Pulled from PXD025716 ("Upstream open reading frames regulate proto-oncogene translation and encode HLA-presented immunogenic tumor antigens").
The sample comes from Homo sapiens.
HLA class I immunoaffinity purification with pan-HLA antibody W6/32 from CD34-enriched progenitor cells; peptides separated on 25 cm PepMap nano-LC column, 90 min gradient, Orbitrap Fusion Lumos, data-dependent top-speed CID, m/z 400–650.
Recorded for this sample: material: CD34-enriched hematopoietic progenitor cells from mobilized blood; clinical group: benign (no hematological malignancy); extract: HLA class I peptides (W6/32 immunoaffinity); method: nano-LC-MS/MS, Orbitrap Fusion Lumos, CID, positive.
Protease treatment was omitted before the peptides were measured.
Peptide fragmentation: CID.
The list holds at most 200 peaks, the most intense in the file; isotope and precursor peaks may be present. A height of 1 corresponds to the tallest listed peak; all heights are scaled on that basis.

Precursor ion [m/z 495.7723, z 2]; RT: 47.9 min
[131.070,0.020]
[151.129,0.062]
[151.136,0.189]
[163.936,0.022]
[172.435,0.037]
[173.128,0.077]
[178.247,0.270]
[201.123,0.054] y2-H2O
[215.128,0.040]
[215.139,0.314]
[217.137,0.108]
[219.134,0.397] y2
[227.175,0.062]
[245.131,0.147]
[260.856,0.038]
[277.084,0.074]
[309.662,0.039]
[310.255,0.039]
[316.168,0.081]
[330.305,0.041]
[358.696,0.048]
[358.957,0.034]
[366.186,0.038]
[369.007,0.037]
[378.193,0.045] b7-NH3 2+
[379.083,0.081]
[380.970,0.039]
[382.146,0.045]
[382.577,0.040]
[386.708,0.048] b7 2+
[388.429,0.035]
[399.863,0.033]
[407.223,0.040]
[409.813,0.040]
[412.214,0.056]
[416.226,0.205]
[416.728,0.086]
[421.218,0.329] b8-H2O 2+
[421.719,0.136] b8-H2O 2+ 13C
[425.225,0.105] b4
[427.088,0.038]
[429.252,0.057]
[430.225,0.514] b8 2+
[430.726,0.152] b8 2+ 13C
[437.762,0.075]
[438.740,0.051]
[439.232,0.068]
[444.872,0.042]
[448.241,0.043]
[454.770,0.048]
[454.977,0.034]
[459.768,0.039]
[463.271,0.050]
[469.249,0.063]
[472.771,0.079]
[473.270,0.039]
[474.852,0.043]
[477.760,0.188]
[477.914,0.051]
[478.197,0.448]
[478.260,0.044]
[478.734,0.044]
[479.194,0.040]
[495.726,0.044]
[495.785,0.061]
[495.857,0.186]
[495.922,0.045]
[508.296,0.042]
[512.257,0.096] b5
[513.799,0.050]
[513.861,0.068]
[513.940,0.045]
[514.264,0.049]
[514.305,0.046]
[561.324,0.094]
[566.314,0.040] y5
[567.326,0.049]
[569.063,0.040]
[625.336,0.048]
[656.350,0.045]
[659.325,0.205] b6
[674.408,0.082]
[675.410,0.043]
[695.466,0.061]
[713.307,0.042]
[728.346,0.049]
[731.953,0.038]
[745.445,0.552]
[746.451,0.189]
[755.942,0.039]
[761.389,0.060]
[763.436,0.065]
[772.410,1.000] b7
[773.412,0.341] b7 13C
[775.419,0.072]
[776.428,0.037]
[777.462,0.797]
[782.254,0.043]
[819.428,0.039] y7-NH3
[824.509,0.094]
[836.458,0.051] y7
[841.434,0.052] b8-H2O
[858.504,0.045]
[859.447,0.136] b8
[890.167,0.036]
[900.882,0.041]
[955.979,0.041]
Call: GPNRSFLSL
Confidence in the match: confident
Close rivals: none
Molecular formula: C44H71N13O13
Monoisotopic mass: 989.5294 Da
Backbone bonds with an ion: 6 of 8
Observed mass: 989.530 Da
Stretches of unproven order: G1-P2, N3-R4